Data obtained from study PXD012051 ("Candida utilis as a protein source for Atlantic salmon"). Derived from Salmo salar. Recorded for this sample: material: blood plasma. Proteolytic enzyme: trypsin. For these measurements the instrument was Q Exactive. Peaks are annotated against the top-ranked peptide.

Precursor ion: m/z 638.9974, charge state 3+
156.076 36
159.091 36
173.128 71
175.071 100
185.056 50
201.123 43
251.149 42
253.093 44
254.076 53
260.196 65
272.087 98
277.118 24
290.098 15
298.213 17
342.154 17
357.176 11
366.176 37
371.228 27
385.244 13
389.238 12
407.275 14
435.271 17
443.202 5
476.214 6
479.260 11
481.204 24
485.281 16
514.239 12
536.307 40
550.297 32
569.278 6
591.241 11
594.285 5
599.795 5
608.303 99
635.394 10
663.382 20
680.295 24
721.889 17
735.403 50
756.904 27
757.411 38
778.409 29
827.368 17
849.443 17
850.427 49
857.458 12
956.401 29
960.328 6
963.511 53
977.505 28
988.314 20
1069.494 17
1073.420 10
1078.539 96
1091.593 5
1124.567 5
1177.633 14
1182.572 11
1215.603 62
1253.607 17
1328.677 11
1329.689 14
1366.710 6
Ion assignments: 260.196 y2 | 389.238 y3 | 536.307 y4 | 735.403 y6 | 850.427 y7 | 963.511 y8 | 1078.539 y9 | 1215.603 y10 | 608.303 y10++ | 1328.677 y11 | 756.904 y13++ | 290.098 b3 | 371.228 y3-H2O | 599.795 y10-NH3++ | 185.056 b2-H2O | 272.087 b3-H2O | 175.071 a2 | 173.128 internal SI-CO | 201.123 internal SI | 251.149 internal LH | 253.093 internal HD | 277.118 internal FE | 298.213 internal IAL | 366.176 internal LHD | 385.244 internal SIAL | 435.271 internal ALLH | 476.214 internal AQFE | 479.260 internal LLHD | 481.204 internal HDID | 757.411 y13++ 13C | 1329.689 y11 13C
Candidates, best first: {"DSSIALLHDIDAQFEIK": 0.99}
Mods: none
Calculated monoisotopic mass: 1913.9735 Da
Explained intensity: 69%
Bond coverage: 11 of 16
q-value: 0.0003
Source protein: Apolipoprotein B-100 isoform X1 (apobb.1, A0A1S3M8X5)
Position in protein: 2115-2131